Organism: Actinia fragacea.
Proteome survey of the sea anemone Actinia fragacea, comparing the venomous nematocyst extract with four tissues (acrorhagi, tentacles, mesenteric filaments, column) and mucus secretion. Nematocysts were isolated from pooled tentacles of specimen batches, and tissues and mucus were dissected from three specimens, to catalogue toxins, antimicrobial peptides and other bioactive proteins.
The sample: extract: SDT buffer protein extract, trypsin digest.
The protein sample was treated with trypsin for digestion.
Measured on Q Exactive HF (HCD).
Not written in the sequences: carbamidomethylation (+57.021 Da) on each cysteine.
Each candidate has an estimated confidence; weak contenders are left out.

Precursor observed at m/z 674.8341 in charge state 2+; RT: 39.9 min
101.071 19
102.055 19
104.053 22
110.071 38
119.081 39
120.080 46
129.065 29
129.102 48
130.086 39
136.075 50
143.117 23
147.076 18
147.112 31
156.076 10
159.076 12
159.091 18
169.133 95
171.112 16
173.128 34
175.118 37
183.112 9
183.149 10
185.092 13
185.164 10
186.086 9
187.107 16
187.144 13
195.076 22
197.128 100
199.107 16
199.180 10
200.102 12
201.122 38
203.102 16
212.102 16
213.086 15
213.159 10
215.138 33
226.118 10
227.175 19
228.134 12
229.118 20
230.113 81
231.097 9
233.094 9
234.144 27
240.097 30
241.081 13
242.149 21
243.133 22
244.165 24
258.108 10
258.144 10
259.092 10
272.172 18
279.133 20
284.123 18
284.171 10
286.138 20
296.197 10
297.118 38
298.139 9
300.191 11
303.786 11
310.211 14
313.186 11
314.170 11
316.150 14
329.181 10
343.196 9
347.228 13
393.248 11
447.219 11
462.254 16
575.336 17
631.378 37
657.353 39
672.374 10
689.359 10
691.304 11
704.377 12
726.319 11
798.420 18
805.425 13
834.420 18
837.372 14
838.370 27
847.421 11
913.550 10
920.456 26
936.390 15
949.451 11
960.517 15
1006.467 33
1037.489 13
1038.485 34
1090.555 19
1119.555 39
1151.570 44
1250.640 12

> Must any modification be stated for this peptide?
Nope.

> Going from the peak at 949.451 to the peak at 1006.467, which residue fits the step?
The spacing of 57.016 matches glycine (G), whose residue mass is 57.021.

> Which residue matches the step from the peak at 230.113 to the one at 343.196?
The step is 113.083; leucine or isoleucine (L/I) has residue mass 113.084 and matches it.

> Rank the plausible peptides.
{"TQLGDFFQQHK": "99%"}

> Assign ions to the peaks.
147.11	y1
284.17	y2
834.42	y6
949.45	y7
1006.47	y8
1119.56	y9
230.11	b2
343.20	b3
129.10	y1-H2O
130.09	y1-NH3
212.10	b2-H2O
213.09	b2-NH3
101.07	imm Q
110.07	imm H
120.08	imm F

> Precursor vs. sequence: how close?
Calculation gives m/z 674.8359, hence an error of -2.6 ppm.

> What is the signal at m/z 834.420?
You are looking at y6 at m/z 834.420, which corresponds to the last 6 residues (FFQQHK), charge 1+.